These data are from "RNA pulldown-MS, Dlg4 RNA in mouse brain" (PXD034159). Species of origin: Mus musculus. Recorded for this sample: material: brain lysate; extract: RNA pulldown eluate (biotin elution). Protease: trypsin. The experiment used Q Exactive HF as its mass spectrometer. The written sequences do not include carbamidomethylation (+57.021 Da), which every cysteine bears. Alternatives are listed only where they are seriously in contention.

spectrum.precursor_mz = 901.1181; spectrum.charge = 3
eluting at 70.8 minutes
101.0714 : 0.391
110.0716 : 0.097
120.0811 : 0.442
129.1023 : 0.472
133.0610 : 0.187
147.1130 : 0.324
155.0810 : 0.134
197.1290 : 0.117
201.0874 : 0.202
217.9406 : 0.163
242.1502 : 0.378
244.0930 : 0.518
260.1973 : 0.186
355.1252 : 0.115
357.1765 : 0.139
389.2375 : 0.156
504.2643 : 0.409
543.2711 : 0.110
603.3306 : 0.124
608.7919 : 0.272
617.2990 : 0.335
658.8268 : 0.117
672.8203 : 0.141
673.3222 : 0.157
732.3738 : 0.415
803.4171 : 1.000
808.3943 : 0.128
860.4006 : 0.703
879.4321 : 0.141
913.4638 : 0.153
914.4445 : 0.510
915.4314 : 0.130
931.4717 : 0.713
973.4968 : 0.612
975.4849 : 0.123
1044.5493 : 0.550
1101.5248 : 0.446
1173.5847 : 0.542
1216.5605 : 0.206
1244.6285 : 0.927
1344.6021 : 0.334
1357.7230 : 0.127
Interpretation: KLDGETTDLQDQIAELQAQ(+0.98)VDELK (prob. 99%)
Theoretical neutral mass: 2700.3342 Da; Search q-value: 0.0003; Measured neutral mass: 2700.332 Da
Annotation: imm. Q = 101.0714, y1-H2O = 129.1023, y1 = 147.1130, internal AE = 201.0874, internal LQ = 242.1502, internal QD = 244.0930, y2 = 260.1973, internal DLQ = 357.1765, y3 = 389.2375, y4 = 504.2643, b5 = 543.2711, y5 = 603.3306, b11++ = 608.7919, b12++ = 672.8203, b12++ 13C = 673.3222, y6 = 732.3738, y7 = 803.4171, b8 = 860.4006, y8-H2O = 913.4638, y8-NH3 = 914.4445, y8 = 931.4717, b9 = 973.4968, y9 = 1044.5493, b10 = 1101.5248, y10 = 1173.5847, b11 = 1216.5605, y11 = 1244.6285, b12 = 1344.6021, y12 = 1357.7230